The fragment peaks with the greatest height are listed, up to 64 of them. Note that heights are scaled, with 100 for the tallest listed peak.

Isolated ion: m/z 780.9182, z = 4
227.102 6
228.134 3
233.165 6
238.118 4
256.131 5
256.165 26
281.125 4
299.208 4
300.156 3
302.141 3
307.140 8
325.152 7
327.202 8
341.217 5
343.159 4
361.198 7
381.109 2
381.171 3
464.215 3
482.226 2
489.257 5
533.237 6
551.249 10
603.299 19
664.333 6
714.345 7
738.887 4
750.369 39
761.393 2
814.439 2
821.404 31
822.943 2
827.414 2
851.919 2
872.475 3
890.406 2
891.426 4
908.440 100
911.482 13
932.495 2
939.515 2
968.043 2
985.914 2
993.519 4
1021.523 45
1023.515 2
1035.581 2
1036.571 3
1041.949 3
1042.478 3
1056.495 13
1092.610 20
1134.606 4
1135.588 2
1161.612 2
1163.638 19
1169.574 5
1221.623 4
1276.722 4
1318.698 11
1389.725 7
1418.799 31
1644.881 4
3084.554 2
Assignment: AALAGGTTIIVDHVVPEPGTSLISAFNQWR
ID confidence: 90%
PTMs: none
Chemical formula: C141H222N38O42
Explained intensity: 62%
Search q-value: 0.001
Protein match: Dihydropyrimidinase-related protein 2b isoform X1 (dpysl2b, A0AC58GKC7)
Position in protein: 166-195
Species: Danio rerio
Measured neutral mass: 3119.644 Da
Residues the ladder does not order: G5-V15, P16-E17, P18-S21, W29-R30
Interpreted peaks: int. PE 227.102, int. PGT-H2O 238.118, int. PGT 256.131, b3 256.165, a4 299.208, b4 327.202, int. PGTS 343.159, y2 361.198, int. PEPGT 482.226, y3 489.257, y4 603.299, y13²⁺ 738.887, y5 750.369, y6 821.404, b17²⁺ 822.943, y7 908.440, y28³⁺ 993.519, y8 1021.523, y9 1134.606, b15 1418.799, b17 1644.881

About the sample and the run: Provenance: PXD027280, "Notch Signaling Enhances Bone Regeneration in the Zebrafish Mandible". In terms of species, the sample is from Danio rerio. Sample details: material: regenerating mandible tissue. Proteins were subjected to digestion with trypsin. Acquired on Q Exactive HF. The software merged each recognised isotope cluster into one peak at charge 1.